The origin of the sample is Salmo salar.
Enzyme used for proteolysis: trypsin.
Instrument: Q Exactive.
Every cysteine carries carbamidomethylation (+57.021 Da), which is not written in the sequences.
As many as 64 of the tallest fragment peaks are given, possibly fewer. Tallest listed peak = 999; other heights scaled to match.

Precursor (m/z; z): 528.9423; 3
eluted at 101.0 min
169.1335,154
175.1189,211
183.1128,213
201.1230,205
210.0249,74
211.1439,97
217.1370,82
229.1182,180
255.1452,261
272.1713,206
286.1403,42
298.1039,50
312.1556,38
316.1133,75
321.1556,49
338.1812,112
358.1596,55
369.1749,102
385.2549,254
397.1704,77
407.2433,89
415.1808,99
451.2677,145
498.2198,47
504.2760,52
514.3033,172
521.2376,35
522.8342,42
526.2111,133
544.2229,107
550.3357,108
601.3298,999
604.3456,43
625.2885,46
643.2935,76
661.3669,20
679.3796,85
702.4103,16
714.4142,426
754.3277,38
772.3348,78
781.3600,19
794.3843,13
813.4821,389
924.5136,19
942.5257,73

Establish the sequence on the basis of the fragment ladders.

The precursor appears at m/z 528.9423 with charge 3+; its neutral mass is 1583.805 Da.

y-ion series, C-terminus onward, starting at 19.018 (water plus a proton):
y1 175.1189: +156.1011 = R
y2 272.1713: +97.0524 = P
y3 385.2549: +113.0836 = L/I
y4 514.3033: +129.0484 = E
y5 601.3298: +87.0265 = S
y6 714.4142: +113.0844 = L/I
y7 813.4821: +99.0679 = V
y8 942.5257: +129.0436 = E
Delta (MH+ - last y): 642.29 = a gap of unknown composition

b series, N-terminal end first, starting from the mass of a proton (1.007):
b2 229.1182: +228.1109 = a mass that would fit D + L/I, or E + V, or M + P
b3 358.1596: +129.0414 = E
b? 544.2229: +186.0633 = a mass that would fit W, or A + D, or E + G
b? 643.2935: +99.0706 = V
b? 772.3348: +129.0413 = E

What the steps support is <gap 228.1109>E<gap 186.0633>VEVLSELPR; they leave the rest open. Any L could be I.

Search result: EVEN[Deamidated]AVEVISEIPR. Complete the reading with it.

228.1109: EV, 228.111 by calculation
186.0633: N[Deamidated]A, 186.064 by calculation
Whole peptide: calculated 1583.804 Da, measured 1583.805.

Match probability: 98%
Assignments: 175.1189 (y1+) | 201.1230 (a2+) | 211.1439 (int(IP)) | 229.1182 (b2+) | 255.1452 (y2-NH3+) | 272.1713 (y2+) | 286.1403 (int(N[Deamidated]AV)) | 298.1039 (int(EN[Deamidated]A-H2O)) | 316.1133 (int(EN[Deamidated]A)) | 358.1596 (b3+) | 385.2549 (y3+) | 407.2433 (y7++) | 415.1808 (int(VEN[Deamidated]A)) | 514.3033 (y4+) | 526.2111 (b5-H2O+) | 544.2229 (b5+) | 601.3298 (y5+) | 625.2885 (b6-H2O+) | 643.2935 (b6+) | 714.4142 (y6+) | 754.3277 (b7-H2O+) | 772.3348 (b7+) | 813.4821 (y7+) | 924.5136 (y8-H2O+) | 942.5257 (y8+)